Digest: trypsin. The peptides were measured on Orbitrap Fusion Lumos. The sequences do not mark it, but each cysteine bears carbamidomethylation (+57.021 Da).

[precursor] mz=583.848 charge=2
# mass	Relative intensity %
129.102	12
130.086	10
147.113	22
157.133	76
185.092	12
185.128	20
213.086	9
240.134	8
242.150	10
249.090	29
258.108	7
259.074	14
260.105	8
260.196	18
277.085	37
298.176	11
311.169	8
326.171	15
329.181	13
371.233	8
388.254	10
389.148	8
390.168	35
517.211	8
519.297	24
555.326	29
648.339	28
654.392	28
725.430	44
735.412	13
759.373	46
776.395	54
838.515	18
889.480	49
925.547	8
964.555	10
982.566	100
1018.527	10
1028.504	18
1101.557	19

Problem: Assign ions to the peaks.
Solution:
  147.113 y1 +K
  555.326 y5
  654.392 y6 +V
  725.430 y7 +A
  838.515 y8 +L
  925.547 y9 +S
  982.566 y10 +G
  185.128 b2 +AI
  242.150 b3 +G
  329.181 b4 +S
  129.102 y1-H2O
  130.086 y1-NH3
  964.555 y10-H2O
  311.169 b4-H2O
  157.133 a2

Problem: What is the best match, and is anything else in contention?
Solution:
1) AIGSLAVGHLTK: 98%

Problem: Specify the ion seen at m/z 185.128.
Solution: That's b2 at m/z 185.128, in other words the first 2 residues (AI), charge 1+.

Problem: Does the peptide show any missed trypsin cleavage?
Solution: No, none.

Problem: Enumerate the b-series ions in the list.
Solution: b2, b3 and b4.

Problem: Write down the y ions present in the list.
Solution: y1, y5, y6, y7, y8, y9 and y10.